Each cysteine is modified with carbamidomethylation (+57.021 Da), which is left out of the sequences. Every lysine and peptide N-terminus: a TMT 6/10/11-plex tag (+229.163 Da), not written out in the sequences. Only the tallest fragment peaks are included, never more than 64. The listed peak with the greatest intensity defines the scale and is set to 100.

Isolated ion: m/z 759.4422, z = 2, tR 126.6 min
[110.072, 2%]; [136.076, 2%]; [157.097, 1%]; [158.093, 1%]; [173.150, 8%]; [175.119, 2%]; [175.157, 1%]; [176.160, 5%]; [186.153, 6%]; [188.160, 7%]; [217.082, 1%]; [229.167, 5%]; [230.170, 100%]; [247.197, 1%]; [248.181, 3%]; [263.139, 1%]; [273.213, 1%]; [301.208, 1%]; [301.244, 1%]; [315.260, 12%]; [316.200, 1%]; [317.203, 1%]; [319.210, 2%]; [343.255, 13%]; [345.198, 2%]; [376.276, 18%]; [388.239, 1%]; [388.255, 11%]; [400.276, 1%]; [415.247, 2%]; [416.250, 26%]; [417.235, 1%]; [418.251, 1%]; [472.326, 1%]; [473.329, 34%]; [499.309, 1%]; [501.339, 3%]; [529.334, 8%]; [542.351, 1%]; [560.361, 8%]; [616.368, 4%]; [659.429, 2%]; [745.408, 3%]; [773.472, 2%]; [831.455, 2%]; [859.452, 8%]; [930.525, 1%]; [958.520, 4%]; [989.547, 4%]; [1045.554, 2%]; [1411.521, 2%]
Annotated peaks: 376.276: y1 | 473.329: y2 | 560.361: y3 | 659.429: y4 | 773.472: y5 | 989.547: y7 | 416.250: b1 | 529.334: b2 | 616.368: b3 | 745.408: b4 | 859.452: b5 | 958.520: b6 | 1045.554: b7 | 542.351: y3-H2O | 388.255: a1 | 501.339: a2 | 831.455: a5 | 930.525: a6 | 217.082: int(SE) | 230.170: whole tag
Peptide: WISENVSPK
Est. probability: 0.99
Molecular formula: C64[13C]8H114N14[15N]2O19; Calculated mass: 1516.8655 Da; Backbone bonds with an ion: 8 of 8; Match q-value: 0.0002; Organism: Emiliania huxleyi; Neutral mass: 1516.870 Da; Order taken from the database: none

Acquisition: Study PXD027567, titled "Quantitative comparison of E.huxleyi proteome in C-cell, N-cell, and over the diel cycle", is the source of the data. Material from Emiliania huxleyi was analysed. Quantitative TMT proteomics of whole-cell Emiliania huxleyi proteome over a 24 hour light/dark cycle, and comparing calcifying C-cells with non-calcifying N-cells. The design samples time points across the diel cycle. The proteins had been digested by trypsin. Tandem mass spectra were obtained on Q Exactive HF by means of HCD fragmentation.